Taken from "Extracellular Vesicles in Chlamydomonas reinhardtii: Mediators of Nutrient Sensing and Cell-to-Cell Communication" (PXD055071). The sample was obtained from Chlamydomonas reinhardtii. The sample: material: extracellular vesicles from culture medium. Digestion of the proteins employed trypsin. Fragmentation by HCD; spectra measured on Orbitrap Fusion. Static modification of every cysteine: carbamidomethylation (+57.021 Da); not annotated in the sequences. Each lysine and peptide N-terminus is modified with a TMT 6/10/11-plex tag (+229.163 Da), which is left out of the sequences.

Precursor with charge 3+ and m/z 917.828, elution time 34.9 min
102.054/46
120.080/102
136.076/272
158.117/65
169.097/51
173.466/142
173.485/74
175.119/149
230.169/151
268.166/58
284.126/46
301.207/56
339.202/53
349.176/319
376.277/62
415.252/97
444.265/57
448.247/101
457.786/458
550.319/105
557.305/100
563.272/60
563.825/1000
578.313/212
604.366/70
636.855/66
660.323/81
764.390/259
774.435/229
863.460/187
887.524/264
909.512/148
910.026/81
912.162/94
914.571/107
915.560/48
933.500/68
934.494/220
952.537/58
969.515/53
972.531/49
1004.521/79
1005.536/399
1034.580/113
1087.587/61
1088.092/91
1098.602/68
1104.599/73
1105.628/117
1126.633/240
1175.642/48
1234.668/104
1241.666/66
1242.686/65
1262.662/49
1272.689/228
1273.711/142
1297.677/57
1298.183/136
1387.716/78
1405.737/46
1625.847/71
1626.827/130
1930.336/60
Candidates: {"ANYPVLFAELYDPDKPLGDR": "99%"}
Chemical formula: C122[13C]8H197N27[15N]2O36
Backbone bonds with an ion: 13 of 19
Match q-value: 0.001
Fragment ions: 102.054 -> imm. E, 120.080 -> imm. F, 136.076 -> imm. Y, 175.119 -> y1, 230.169 -> cleaved tag, 268.166 -> int(PLG), 301.207 -> b1, 415.252 -> b2, 457.786 -> y6++, 550.319 -> a3, 557.305 -> y5, 563.825 -> y8++, 578.313 -> b3, 774.435 -> b5, 887.524 -> b6, 912.162 -> p-NH3+++, 914.571 -> y6, 1034.580 -> b7, 1087.587 -> y17++, 1088.092 -> y17++ isotope, 1105.628 -> b8, 1126.633 -> y8, 1234.668 -> b9, 1241.666 -> y9, 1387.716 -> y10-NH3, 1625.847 -> b12